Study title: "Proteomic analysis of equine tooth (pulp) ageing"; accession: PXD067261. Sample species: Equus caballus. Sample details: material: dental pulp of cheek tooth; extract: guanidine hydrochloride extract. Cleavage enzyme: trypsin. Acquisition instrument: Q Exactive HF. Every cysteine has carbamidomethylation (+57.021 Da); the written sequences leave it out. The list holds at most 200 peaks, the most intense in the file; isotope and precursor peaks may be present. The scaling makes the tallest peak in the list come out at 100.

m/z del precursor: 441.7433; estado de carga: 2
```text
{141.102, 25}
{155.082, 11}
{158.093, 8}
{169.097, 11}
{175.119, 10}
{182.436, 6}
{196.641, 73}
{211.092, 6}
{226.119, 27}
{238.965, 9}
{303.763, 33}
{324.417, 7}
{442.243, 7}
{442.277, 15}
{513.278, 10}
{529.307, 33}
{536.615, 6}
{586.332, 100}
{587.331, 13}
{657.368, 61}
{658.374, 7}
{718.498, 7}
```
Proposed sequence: GAPAEPGKR
Estimated confidence: 0.90
PTMs: none
Elemental formula: C37H63N13O12
Calculated monoisotopic mass: 881.4719 Da
Protein: IKBKB interacting protein (IKBIP, A0A3Q2LIQ6)
Residues: 14-22
Species: Equus caballus
Precursor neutral mass: 881.472 Da
Residues the ladder does not order: G1-P3, E5-K8
Ion assignments:
175.119 → y1
586.332 → y5
657.368 → y6
226.119 → b3
158.093 → y1-NH3
141.102 → int(AP-CO)
155.082 → int(PG)
169.097 → int(AP)
587.331 → y5 13C
658.374 → y6 13C